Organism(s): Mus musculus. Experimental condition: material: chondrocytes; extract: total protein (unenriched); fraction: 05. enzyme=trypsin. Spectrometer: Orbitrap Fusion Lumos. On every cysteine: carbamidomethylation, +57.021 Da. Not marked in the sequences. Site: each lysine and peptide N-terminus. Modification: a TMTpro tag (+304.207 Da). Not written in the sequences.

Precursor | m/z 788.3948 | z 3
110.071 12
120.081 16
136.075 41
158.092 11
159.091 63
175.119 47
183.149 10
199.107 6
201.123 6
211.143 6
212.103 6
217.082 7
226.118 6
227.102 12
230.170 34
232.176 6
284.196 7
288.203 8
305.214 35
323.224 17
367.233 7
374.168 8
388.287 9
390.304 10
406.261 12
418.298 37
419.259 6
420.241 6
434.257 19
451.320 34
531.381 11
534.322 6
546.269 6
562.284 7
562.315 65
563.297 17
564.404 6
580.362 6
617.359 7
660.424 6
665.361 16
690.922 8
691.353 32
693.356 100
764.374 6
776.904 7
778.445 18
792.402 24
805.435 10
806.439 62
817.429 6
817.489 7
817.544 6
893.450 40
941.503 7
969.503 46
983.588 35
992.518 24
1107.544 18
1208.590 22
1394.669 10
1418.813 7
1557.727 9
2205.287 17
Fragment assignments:
175.119: y1 +R
288.203: y2 +I
563.297: y5 +GSM
691.353: y6 +Q
792.402: y7 +T
893.450: y8 +T
992.518: y9 +V
1107.544: y10 +D
1208.590: y11 +T
1394.669: y12 +W
1557.727: y13 +Y
434.257: b1 +E
562.315: b2 +Q
693.356: b3 +M
806.439: b4 +I
969.503: b5 +Y
158.092: y1-NH3
546.269: y5-NH3
406.261: a1
534.322: a2
665.361: a3
778.445: a4
941.503: a5
201.123: int. VT
217.082: int. TD
374.168: int. TQGS
136.075: imm(Y)
159.091: imm(W)
305.214: intact tag
Interpretation: EQMIYWTDVTTQGSMIR
Chance of being right: 0.99
Modifications: only the fixed ones
Elemental formula: C97[13C]7H164N24[15N]2O32S2
Calculated mass: 2362.1622 Da
Explained intensity: 66%
Protein match: Prolow-density lipoprotein receptor-related protein 1 (Lrp1, Q91ZX7)
Location: 3069-3085
Organism: Mus musculus
Neutral mass: 2362.163 Da